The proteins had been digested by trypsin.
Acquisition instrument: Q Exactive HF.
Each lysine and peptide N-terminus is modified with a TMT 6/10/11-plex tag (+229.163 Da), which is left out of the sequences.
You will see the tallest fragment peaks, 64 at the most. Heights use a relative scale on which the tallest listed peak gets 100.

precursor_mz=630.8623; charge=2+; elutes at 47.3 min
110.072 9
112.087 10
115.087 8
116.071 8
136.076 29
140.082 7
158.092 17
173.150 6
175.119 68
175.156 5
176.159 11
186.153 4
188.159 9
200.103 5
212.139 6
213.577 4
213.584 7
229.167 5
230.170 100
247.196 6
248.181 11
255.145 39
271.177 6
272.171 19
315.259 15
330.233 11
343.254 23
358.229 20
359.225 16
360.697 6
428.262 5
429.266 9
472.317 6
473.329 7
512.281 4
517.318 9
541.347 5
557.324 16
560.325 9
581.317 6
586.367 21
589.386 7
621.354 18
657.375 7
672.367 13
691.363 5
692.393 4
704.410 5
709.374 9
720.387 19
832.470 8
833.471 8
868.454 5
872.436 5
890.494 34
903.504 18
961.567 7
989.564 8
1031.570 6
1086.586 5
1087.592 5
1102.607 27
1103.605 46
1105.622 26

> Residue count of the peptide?
Length: 9 residues.

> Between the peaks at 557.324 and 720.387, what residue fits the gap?
Taking the difference yields 163.063, in agreement with tyrosine (Y), residue mass 163.063.

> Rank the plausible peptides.
QAQYLGVPR [0.99]

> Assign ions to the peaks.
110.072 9 unassigned
112.087 10 Imm-R-NH3
115.087 8 unassigned
116.071 8 unassigned
136.076 29 Imm-Y
140.082 7 unassigned
158.092 17 y1-NH3
173.150 6 unassigned
175.119 68 y1
175.156 5 unassigned
176.159 11 unassigned
186.153 4 unassigned
188.159 9 unassigned
200.103 5 unassigned
212.139 6 unassigned
213.577 4 unassigned
213.584 7 unassigned
229.167 5 unassigned
230.170 100 intact tag
247.196 6 unassigned
248.181 11 unassigned
255.145 39 y2-NH3
271.177 6 y5^2
272.171 19 y2
315.259 15 unassigned
330.233 11 a1
343.254 23 unassigned
358.229 20 b1
359.225 16 unassigned
360.697 6 unassigned
428.262 5 y4
429.266 9 b2
472.317 6 unassigned
473.329 7 unassigned
512.281 4 unassigned
517.318 9 unassigned
541.347 5 y5
557.324 16 b3
560.325 9 unassigned
581.317 6 unassigned
586.367 21 unassigned
589.386 7 unassigned
621.354 18 unassigned
657.375 7 unassigned
672.367 13 unassigned
691.363 5 unassigned
692.393 4 a4
704.410 5 y6
709.374 9 unassigned
720.387 19 b4
832.470 8 y7
833.471 8 b5
868.454 5 unassigned
872.436 5 unassigned
890.494 34 b6
903.504 18 y8
961.567 7 a7
989.564 8 b7
1031.570 6 unassigned
1086.586 5 unassigned
1087.592 5 unassigned
1102.607 27 unassigned
1103.605 46 unassigned
1105.622 26 unassigned

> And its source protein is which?
adenosylhomocysteinase (LOC100069299, A0A3Q2HUY8), residues 385 to 393; number of other genes with the same peptide: 1.

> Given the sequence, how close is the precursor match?
Theoretical m/z = 630.8667, thus error = -7.0 ppm.

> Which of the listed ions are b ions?
b1, b2, b3, b4, b5, b6 and b7.

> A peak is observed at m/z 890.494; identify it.
The annotation at m/z 890.494 is b6, which stands for the first 6 residues (QAQYLG), charge 1+.